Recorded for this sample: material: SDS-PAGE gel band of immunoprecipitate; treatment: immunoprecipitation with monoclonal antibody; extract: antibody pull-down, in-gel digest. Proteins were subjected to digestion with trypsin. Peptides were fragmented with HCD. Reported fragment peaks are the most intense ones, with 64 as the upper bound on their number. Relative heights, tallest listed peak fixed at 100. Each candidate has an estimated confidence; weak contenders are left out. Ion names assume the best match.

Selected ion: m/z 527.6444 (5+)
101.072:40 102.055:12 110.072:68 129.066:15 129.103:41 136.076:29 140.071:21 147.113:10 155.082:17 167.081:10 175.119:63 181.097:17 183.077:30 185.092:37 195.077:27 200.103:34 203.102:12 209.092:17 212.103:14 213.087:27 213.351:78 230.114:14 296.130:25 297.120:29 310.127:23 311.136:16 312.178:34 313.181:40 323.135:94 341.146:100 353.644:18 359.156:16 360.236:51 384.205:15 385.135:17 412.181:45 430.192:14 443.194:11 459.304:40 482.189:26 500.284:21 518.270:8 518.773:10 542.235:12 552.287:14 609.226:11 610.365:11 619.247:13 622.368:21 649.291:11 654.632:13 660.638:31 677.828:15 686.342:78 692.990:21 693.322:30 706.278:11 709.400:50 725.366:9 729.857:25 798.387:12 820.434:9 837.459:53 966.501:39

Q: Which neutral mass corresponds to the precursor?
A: 2633.186 Da; that is (m/z − 1.00728) times 5.

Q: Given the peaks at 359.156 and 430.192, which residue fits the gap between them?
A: The two peaks differ by 71.036; this matches alanine (A), residue mass 71.037.

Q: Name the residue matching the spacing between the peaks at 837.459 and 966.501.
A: Here the gap is 129.042, a match for glutamate (E) with its residue mass of 129.043.

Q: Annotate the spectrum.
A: {"y(1)": 175.119, "y(3)": 360.236, "y(4)": 459.304, "y(5)": 622.368, "y(6)": 709.400, "y(7)": 837.459, "y(8)": 966.501, "y(9)++": 552.287, "y(12)++": 686.342, "y(13)++": 729.857, "y(14)++": 798.387, "y(18)+++": 660.638, "y(19)+++": 692.990, "b(3)": 359.156, "b(4)": 430.192, "y(7)-NH3": 820.434, "y(12)-NH3++": 677.828, "b(2)-H2O": 213.087, "b(3)-H2O": 341.146, "b(4)-H2O": 412.181, "a(1)": 102.055, "a(2)": 203.102, "int. PG": 155.082, "int. SP-H2O": 167.081, "int. SP": 185.092, "int. QA": 200.103, "int. TQ-H2O": 212.103, "int. TQ": 230.114, "int. PDGD": 385.135, "int. PPDGD": 482.189, "int. PDGDHS": 609.226, "int. PPDGDH": 619.247, "imm. Q": 101.072, "imm. H": 110.072, "imm. Y": 136.076, "y(19)+++ M+1": 693.322}

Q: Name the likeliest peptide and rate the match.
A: ETQAQPPDGDHSPGNHEQSYVGKR, 0.99